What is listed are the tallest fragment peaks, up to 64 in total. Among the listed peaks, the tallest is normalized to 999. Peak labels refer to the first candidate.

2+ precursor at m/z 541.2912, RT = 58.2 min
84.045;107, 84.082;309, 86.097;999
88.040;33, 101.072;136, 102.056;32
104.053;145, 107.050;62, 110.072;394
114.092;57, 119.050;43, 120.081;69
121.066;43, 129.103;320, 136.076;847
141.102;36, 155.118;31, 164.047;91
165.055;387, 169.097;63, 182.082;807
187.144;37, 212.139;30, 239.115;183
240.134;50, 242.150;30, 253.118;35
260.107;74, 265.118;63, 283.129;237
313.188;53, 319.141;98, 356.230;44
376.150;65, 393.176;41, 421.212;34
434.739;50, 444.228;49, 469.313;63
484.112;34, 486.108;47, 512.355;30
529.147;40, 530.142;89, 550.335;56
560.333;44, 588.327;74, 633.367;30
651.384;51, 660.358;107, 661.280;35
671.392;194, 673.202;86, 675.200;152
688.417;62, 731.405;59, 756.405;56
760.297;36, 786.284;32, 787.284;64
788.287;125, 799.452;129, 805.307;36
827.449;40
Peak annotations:
y1 +Y: 182.082
y2 +T: 283.129
b3 +KVQ: 356.230
b4 +L: 469.313
b6 +AM: 671.392
b7 +Q: 799.452
y2-18: 265.118
y3-18: 393.176
internal QL: 242.150
internal MQ: 260.107
internal QLA: 313.188
internal QLAM: 444.228
imm(Q-17): 84.045
imm(K-17): 84.082
imm(L/I): 86.097
imm(Q): 101.072
imm(M): 104.053
imm(Y): 136.076
Best match: KVQLAMQTY
Assignment confidence: 99%
Lower-ranked matches: nothing close
Modified residues: none
Calculated monoisotopic mass: 1080.5638 Da
Error: +3.8 ppm
Share of listed intensity explained: 54%
Cleavages seen: 5 of 8
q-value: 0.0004
Measured neutral mass: 1080.568 Da

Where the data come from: Sample organism: Homo sapiens. The sample: extract: MHC class I immunoprecipitated peptides. Protease treatment was omitted before the peptides were measured. Recorded on orbitrap.